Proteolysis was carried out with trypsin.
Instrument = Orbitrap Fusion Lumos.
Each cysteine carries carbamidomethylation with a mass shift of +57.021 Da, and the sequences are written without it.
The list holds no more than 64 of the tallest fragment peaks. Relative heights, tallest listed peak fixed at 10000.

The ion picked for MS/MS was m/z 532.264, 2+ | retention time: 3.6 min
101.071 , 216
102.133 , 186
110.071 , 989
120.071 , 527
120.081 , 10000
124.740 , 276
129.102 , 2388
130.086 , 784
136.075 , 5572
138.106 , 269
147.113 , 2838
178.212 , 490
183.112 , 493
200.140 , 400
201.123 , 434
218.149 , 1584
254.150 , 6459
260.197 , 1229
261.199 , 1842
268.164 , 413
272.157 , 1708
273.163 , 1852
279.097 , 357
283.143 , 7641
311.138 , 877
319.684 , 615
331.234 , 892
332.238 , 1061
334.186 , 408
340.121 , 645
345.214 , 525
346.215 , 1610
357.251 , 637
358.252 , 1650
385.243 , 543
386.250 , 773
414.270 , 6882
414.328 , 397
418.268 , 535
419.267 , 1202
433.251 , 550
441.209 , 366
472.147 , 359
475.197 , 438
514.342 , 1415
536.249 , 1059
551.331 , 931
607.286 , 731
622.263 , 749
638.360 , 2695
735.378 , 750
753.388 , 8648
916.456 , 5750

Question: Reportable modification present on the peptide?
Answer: No, none.

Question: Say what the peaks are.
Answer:
y1	147.113
y2	218.149
y4	414.270
y5	551.331
y6	638.360
y6²⁺	319.684
y7	753.388
y8	916.456
b2	311.138
y1-H2O	129.102
y1-NH3	130.086
y2-H2O	200.140
y2-NH3	201.123
y7-H2O	735.378
a2	283.143
int. PVA	268.164
int. YD	279.097
int. HPV	334.186
imm(H)	110.071
imm(F)	120.081
imm(Y)	136.075

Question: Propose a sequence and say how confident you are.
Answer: FYDSHPVAK
Certainty: very strong, 99%

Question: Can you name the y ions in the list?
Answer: y1, y2, y4, y5, y6, y7 and y8.

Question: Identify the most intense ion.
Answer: m/z: 120.081 | Ion: imm(F) | Description: the immonium ion of phenylalanine

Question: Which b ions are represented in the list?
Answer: b2.

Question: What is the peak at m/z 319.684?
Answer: For m/z 319.684, the assignment is y6²⁺: the last 6 residues (SHPVAK), charge 2+.